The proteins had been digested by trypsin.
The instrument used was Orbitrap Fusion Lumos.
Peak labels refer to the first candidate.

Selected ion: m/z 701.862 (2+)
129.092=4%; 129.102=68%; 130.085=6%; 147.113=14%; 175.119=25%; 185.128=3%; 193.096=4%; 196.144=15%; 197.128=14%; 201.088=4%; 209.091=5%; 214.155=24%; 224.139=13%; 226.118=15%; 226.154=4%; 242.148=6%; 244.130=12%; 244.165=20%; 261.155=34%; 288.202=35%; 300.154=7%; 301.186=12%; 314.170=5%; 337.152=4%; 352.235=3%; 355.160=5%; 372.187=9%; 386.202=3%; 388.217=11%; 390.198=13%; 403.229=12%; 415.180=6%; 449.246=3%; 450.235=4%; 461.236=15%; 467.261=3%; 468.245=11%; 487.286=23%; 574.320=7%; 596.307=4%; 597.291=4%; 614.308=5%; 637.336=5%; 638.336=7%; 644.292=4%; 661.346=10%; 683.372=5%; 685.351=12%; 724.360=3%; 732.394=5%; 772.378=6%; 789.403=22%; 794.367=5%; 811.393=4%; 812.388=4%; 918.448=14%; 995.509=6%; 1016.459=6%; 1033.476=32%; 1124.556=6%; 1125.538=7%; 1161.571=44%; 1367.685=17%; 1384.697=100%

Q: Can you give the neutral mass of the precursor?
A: The value is 1401.709 Da, the product of (m/z − 1.00728) and 2.

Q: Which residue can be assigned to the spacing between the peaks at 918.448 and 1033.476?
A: The gap amounts to 115.028; the matching residue is aspartate (D) at residue mass 115.027.

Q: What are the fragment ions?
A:
| m/z | ion |
|---|---|
| 129.102 | y1-H2O |
| 130.085 | y1-NH3 |
| 147.113 | y1 |
| 185.128 | int LA |
| 201.088 | int AE |
| 214.155 | a2 |
| 224.139 | b2-H2O |
| 242.148 | b2 |
| 244.130 | y2-NH3 |
| 261.155 | y2 |
| 314.170 | int LAE |
| 352.235 | b3-H2O |
| 372.187 | y3-H2O |
| 386.202 | y8-H2O++ |
| 390.198 | y3 |
| 461.236 | y4 |
| 467.261 | b4-H2O |
| 468.245 | b4-NH3 |
| 574.320 | y5 |
| 596.307 | b5-H2O |
| 597.291 | b5-NH3 |
| 614.308 | b5 |
| 661.346 | y6 |
| 724.360 | b7-H2O |
| 732.394 | y7 |
| 772.378 | y8-NH3 |
| 789.403 | y8 |
| 811.393 | b8-H2O |
| 812.388 | b8-NH3 |
| 918.448 | y9 |
| 995.509 | b10-H2O |
| 1016.459 | y10-NH3 |
| 1033.476 | y10 |
| 1124.556 | b11-H2O |
| 1125.538 | b11-NH3 |
| 1161.571 | y11 |

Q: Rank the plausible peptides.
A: QLKDEGASLAENK
Reliability: 99%
Lower-ranked matches: none found

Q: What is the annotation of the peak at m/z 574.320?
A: At m/z 574.320: y5, corresponding to the last 5 residues (LAENK), charge 1+.

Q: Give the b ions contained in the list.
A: b2 and b5.